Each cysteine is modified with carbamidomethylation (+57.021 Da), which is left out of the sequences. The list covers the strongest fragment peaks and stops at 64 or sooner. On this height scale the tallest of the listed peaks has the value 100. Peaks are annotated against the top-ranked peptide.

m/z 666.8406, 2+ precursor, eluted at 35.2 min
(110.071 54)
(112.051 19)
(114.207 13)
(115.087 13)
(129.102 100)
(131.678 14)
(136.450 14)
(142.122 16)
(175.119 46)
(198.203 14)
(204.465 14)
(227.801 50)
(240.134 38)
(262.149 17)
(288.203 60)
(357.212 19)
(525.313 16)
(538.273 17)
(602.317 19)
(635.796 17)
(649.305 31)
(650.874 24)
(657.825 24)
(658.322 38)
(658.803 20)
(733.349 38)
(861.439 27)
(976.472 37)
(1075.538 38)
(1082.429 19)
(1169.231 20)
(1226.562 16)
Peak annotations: 175.119: y(1), 288.203: y(2), 733.349: y(6), 861.439: y(7), 976.472: y(8), 1075.538: y(9), 538.273: y(9) 2+, 602.317: y(10) 2+, 357.212: b(3), 240.134: b(2)-H2O
Interpretation: EKVDKSNEDLR - very high
Mods: none; Formula: C54H93N17O22; Calculated mass: 1331.6681 Da; Matched intensity: 38%; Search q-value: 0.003; Source protein: Laminin subunit beta-1 (Lamb1, P02469); Taxon: Mus musculus; Measured neutral mass: 1331.667 Da; Residues the ladder does not order: S6-D9

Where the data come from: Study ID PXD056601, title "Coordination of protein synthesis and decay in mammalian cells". The biological source of the sample is Mus musculus. The protease used was trypsin. Instrument: Orbitrap Exploris 480, HCD.